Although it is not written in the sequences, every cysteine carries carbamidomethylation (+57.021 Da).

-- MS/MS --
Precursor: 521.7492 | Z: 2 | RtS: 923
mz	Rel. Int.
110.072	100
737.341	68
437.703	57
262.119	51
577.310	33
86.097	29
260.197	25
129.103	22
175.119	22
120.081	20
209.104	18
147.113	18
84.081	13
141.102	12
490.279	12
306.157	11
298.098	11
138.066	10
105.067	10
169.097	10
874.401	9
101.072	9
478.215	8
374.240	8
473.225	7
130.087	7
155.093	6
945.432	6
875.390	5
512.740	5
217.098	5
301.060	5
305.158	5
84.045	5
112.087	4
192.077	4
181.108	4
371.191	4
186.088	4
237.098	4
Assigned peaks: 175.119 y_1, 490.279 y_4, 577.310 y_5, 737.341 y_6, 874.401 y_7, 437.703 y_7^2+, 945.432 y_8, 473.225 y_8^2+, 169.097 b_2, 306.157 b_3, 305.158 y_2-NH3, 141.102 a_2, 512.740 precursor-H2O^2+, 181.108 int AH-CO, 209.104 int AH, 298.098 int HC, 110.072 imm(H), 112.087 imm(R-NH3), 120.081 imm(F)
Rank 1: PAHCSPAFR, almost certain, 99%
Elemental formula: C45H67N15O12S
Calculated mass: 1041.4814 Da
Error: +2.3 ppm
Bond coverage: 6 of 8
Termini: one end was not made by the enzyme
Residues the ladder does not order: P6-F8

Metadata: Peptides were produced with trypsin as the protease. Method used for fragmentation: HCD.